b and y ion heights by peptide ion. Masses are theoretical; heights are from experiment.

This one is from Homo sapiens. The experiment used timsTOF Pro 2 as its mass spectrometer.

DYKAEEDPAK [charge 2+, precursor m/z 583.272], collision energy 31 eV
[218.150]=10 <y2>
[315.203]=43 <y3>
[407.193]=15 <b3>
[430.230]=32 <y4>
[478.230]=45 <b4>
[559.272]=55 <y5>
[607.272]=20 <b5>
[688.315]=31 <y6>
[736.315]=10 <b6>
[759.352]=100 <y7>
[851.342]=93 <b7>
[887.447]=53 <y8>
[948.395]=10 <b8>
[1019.432]=34 <b9>

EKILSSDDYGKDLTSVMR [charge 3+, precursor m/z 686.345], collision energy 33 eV
[258.145]=61 <b2>
[371.229]=26 <b3>
[475.260]=26 <y8 2+>
[484.313]=40 <b4>
[492.260]=25 <y4>
[503.771]=41 <y9 2+>
[571.345]=31 <b5>
[585.303]=33 <y10 2+>
[593.308]=58 <y5>
[618.809]=30 <b11 2+>
[642.816]=43 <y11 2+>
[676.322]=26 <b12 2+>
[706.392]=27 <y6>
[732.864]=41 <b13 2+>
[743.846]=51 <y13 2+>
[773.404]=24 <b7>
[787.362]=81 <y14 2+>
[821.419]=55 <y7>
[826.904]=31 <b15 2+>
[843.904]=100 <y15 2+>
[888.431]=26 <b8>
[900.446]=74 <y16 2+>
[949.514]=5 <y8>
[964.493]=30 <y17 2+>
[1006.535]=14 <y9>
[1051.494]=12 <b9>
[1108.516]=17 <b10>
[1169.598]=21 <y10>
[1236.611]=12 <b11>
[1351.638]=27 <b12>
[1399.652]=18 <y12>

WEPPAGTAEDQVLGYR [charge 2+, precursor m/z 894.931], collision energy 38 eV
[316.129]=100 <b2>
[395.204]=72 <y3>
[508.288]=72 <y4>
[735.415]=66 <y6>
[739.341]=89 <b7>
[850.442]=97 <y7>
[979.484]=77 <y8>
[1050.521]=82 <y9>
[1208.591]=56 <y11>
[1279.628]=79 <y12>
[1376.680]=15 <y13>

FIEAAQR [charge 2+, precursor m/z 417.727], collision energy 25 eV
[261.160]=12 <b2>
[303.178]=8 <y2>
[374.215]=12 <y3>
[390.202]=11 <b3>
[445.252]=23 <y4>
[461.239]=8 <b4>
[532.277]=9 <b5>
[574.294]=100 <y5>
[687.378]=32 <y6>

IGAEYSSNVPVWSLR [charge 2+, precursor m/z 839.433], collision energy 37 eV
[242.150]=13 <b3>
[288.203]=14 <y2>
[371.193]=17 <b4>
[375.235]=11 <y3>
[534.256]=11 <b5>
[561.314]=14 <y4>
[621.288]=10 <b6>
[660.383]=19 <y5>
[708.320]=10 <b7>
[757.436]=100 <y6>
[822.363]=18 <b8>
[856.504]=25 <y7>
[921.431]=30 <b9>
[970.547]=13 <y8>
[1057.579]=20 <y9>
[1117.552]=13 <b11>
[1144.611]=34 <y10>
[1303.632]=10 <b12>
[1307.674]=14 <y11>
[1436.717]=7 <y12>
[1503.748]=2 <b14>
[1507.754]=13 <y13>
[1564.775]=12 <y14>

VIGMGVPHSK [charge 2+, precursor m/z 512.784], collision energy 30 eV
[213.160]=7 <b2>
[270.181]=3 <b3>
[371.204]=9 <y3>
[401.222]=8 <b4>
[458.243]=6 <b5>
[468.257]=50 <y4>
[567.325]=25 <y5>
[624.346]=24 <y6>
[755.387]=16 <y7>
[791.423]=3 <b8>
[812.408]=100 <y8>
[925.492]=5 <y9>

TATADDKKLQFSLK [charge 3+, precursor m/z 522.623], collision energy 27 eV
[260.197]=24 <y2>
[368.224]=29 <y6 2+>
[432.271]=18 <y7 2+>
[494.297]=30 <y4>
[496.319]=30 <y8 2+>
[553.832]=47 <y9 2+>
[575.231]=10 <b6>
[610.320]=34 <b11 2+>
[611.346]=32 <y10 2+>
[622.356]=39 <y5>
[646.864]=30 <y11 2+>
[653.836]=37 <b12 2+>
[697.388]=100 <y12 2+>
[703.326]=29 <b7>
[710.378]=22 <b13 2+>
[732.906]=99 <y13 2+>
[735.440]=12 <y6>
[831.421]=4 <b8>
[863.535]=17 <y7>
[1072.563]=28 <b10>
[1221.684]=5 <y10>